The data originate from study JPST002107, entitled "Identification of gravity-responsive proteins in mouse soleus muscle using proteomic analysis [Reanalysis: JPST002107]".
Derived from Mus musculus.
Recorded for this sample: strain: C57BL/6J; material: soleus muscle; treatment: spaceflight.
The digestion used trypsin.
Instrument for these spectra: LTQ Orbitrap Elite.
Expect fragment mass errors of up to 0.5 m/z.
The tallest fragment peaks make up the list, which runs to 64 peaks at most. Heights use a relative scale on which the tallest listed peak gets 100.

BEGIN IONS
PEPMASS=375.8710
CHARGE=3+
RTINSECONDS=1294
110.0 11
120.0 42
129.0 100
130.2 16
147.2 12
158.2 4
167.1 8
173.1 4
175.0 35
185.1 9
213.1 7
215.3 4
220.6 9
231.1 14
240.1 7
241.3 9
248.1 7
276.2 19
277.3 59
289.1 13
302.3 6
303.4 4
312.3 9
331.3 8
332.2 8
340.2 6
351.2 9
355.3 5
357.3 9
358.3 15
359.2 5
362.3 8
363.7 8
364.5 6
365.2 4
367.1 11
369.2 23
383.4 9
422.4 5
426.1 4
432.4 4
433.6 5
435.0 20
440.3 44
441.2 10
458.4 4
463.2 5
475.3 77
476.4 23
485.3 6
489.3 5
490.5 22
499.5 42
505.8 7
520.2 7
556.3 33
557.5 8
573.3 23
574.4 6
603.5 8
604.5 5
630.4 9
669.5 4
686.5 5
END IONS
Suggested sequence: KELSDIAH[Carbamidomethyl]R (confidence 75%) or something unlisted (confidence 25%)
Neutral mass: 1124.591 Da
Fragment assignments:
175.0 → y1
220.6 → y3 2+ or b4-H2O 2+
277.3 → y4 2+
351.2 → y2-H2O
369.2 → y2
435.0 → y7 2+
440.3 → y3
441.2 → y3 13C
458.4 → b4
490.5 → y8-H2O 2+
499.5 → y8 2+
573.3 → b5
574.4 → b5 13C
686.5 → b6